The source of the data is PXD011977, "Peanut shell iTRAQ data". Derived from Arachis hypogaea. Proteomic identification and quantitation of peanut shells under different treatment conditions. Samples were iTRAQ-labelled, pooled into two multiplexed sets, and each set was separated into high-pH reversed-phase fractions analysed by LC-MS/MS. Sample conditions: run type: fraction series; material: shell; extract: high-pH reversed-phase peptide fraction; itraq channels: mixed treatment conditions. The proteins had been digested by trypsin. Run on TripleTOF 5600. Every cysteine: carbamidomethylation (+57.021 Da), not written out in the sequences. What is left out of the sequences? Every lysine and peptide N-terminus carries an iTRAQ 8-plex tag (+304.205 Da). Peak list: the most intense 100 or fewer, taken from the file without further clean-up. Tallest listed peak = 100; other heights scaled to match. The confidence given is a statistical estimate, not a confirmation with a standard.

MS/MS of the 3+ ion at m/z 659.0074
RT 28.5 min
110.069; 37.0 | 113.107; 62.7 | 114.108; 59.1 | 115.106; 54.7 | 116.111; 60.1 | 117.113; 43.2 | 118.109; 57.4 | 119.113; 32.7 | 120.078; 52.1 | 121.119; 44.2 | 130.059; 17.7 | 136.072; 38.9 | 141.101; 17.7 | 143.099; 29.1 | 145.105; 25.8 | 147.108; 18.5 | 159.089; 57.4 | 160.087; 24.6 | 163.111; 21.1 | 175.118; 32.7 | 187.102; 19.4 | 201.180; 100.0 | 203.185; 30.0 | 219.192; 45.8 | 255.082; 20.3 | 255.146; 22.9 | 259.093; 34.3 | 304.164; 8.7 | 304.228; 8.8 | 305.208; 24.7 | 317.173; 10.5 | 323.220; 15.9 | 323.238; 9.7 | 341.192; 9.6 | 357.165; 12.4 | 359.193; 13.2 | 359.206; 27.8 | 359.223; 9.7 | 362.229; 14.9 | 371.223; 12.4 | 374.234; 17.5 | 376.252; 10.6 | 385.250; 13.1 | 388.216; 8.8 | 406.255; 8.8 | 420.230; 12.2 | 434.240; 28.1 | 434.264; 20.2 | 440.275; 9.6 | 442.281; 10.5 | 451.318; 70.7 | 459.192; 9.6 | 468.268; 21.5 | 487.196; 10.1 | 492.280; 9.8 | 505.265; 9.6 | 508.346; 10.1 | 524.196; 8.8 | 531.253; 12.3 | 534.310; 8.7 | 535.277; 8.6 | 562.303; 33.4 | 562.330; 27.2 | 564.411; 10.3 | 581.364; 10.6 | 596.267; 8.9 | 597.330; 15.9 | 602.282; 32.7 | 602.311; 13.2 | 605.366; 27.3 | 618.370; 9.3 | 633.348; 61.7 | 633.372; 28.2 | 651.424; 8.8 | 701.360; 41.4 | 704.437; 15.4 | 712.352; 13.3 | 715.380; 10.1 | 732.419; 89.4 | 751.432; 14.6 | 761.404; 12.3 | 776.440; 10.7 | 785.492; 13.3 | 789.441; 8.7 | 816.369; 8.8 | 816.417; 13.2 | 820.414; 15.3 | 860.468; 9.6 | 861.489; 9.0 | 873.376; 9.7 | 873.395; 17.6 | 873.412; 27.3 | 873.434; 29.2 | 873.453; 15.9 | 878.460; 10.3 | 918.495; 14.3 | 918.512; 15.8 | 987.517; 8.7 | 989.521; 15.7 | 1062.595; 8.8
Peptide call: EQAVWALGN[Deamidated]VAGDSPR
ID confidence: 0.98
PTMs: deamidation on N9; Error: -5.6 ppm; Matched intensity: 42%; Bond coverage: 12 of 15; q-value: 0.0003; Neutral mass: 1974.000 Da
Labelled peaks:
y(1) 175.118
y(3) 359.206
y(5) 531.253
y(6) 602.282
y(7) 701.360
y(8) 816.369
y(9) 873.412
b(2) 562.303
b(3) 633.348
b(4) 732.419
b(5) 918.495
b(6) 989.521
y(2)-NH3 255.146
y(3)-H2O 341.192
b(4)-NH3 715.380
a(1) 406.255
a(2) 534.310
a(3) 605.366
imm(W) 159.089
tag reporter 113.107
tag reporter 114.108
tag reporter 115.106
tag reporter 116.111
tag reporter 117.113
tag reporter 118.109
tag reporter 119.113
tag reporter 121.119